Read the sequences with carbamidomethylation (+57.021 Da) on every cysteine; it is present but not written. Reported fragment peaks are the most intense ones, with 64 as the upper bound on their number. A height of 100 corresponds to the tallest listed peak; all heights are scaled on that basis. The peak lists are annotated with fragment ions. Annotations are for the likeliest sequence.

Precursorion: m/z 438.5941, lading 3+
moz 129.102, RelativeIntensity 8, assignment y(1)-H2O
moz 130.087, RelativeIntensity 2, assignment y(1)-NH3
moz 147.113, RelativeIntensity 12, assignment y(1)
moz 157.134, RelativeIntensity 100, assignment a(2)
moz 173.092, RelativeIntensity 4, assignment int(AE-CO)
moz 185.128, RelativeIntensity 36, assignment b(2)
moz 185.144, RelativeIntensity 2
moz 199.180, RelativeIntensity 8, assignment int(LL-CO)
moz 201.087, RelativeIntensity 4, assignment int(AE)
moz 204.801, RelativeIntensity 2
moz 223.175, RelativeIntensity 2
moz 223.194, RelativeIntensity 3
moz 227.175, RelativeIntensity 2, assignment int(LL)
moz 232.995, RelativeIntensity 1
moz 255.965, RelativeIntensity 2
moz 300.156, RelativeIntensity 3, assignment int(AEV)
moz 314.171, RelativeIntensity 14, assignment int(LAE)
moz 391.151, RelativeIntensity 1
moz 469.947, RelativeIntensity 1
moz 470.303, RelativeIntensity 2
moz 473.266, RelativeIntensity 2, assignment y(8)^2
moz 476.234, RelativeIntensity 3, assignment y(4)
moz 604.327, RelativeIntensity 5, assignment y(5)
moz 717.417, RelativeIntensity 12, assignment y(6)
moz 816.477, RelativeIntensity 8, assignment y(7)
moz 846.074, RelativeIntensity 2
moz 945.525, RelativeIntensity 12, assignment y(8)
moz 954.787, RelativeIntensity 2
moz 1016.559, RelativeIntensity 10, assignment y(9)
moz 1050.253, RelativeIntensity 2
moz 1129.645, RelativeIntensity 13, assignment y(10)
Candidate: ALLAEVLKEAEK (confident, 99%)
Precursor mass error: +0.2 ppm
Explained intensity: 92%
Bond coverage: 8 of 11
Measured neutral mass: 1312.760 Da
Stretches of unproven order: A1-L2, E9-E11

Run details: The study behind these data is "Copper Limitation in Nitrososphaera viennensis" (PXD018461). The sample originates from Nitrososphaera viennensis EN76. Conditions of this sample: strain: EN76; material: cells; treatment: copper limitation (TETA chelator); time: 13 days; extract: TRIzol protein extract. Digestion protease: trypsin. What were the spectra measured on? Q Exactive Plus. The software merged each recognised isotope cluster into one peak at charge 1.